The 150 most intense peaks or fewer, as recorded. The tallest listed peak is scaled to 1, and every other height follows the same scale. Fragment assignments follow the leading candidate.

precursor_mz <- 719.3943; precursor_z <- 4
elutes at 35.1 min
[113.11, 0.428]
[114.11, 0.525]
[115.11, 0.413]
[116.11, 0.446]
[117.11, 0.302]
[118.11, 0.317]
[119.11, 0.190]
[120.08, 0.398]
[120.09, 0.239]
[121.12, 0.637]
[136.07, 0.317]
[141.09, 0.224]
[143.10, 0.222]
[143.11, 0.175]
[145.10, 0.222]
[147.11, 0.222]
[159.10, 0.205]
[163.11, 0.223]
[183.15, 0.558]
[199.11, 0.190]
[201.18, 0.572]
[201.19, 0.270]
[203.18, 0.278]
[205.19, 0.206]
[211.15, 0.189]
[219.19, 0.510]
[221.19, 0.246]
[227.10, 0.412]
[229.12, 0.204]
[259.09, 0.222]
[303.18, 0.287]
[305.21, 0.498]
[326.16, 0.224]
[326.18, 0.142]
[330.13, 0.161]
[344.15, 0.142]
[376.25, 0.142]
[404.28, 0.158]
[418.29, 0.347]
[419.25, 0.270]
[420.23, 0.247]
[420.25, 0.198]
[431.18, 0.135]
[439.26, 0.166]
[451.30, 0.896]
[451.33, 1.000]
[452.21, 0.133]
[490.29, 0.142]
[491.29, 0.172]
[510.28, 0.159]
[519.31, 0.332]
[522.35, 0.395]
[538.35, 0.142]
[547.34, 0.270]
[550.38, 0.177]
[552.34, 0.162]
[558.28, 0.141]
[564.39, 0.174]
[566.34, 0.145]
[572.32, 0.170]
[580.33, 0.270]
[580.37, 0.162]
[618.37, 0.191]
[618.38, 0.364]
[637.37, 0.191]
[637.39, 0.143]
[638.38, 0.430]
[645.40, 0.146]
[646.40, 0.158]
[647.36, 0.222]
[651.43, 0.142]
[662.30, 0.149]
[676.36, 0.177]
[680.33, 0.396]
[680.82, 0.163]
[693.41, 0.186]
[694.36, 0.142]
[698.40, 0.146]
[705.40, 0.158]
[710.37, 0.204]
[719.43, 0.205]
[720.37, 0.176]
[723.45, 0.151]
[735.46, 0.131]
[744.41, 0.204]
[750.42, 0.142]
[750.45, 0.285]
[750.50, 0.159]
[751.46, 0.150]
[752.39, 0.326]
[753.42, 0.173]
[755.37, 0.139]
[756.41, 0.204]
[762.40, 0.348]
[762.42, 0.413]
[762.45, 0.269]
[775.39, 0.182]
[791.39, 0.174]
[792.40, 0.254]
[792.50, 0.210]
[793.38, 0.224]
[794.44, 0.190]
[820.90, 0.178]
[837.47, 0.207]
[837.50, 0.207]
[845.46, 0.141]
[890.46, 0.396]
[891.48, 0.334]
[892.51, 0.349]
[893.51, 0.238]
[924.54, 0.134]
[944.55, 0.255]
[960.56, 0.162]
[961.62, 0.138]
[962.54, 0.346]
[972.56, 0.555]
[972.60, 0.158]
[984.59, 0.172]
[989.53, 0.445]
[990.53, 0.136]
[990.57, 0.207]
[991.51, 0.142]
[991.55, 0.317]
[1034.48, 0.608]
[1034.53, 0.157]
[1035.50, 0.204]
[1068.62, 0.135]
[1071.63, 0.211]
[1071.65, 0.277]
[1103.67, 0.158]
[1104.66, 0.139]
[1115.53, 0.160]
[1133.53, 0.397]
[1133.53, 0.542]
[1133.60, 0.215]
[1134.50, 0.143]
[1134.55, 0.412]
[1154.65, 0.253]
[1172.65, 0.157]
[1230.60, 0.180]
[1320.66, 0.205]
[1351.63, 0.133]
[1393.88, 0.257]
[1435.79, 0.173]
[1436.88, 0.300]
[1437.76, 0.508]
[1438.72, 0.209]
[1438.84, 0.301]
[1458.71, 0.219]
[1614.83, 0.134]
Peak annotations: 451.33 y1, 564.39 y2, 735.46 y4, 792.50 y5, 1103.67 y8, 552.34 y8^2+, 376.25 b1, 490.29 b2, 756.41 b4, 1034.48 b6, 1133.53 b7, 1230.60 b8, 680.33 b9^2+, 1458.71 b10, 1115.53 b7-H2O, 558.28 b7-H2O^2+, 136.07 immonium Y, 113.11 tag reporter, 114.11 tag reporter, 115.11 tag reporter, 116.11 tag reporter, 117.11 tag reporter, 118.11 tag reporter, 119.11 tag reporter, 121.12 tag reporter
Candidate: (itraq8)-ANHEYDVPEVISLPITGGNLK(itraq8) (strong, 90%)
Molecular formula: C115[13C]14H208N32[15N]2O39; Precursor error: -9.3 ppm; Share of listed intensity explained: 21%; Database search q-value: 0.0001; Order not fixed by the main ion series: H3-E4, Y5-D6, I11-L13, P14-T16, G18-N19

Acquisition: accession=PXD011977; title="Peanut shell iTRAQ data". The sample analysed here came from Arachis hypogaea. Sample conditions: run type: fraction series; material: shell; extract: high-pH reversed-phase peptide fraction; itraq channels: mixed treatment conditions. Cleaved with trypsin. These spectra were measured on TripleTOF 5600.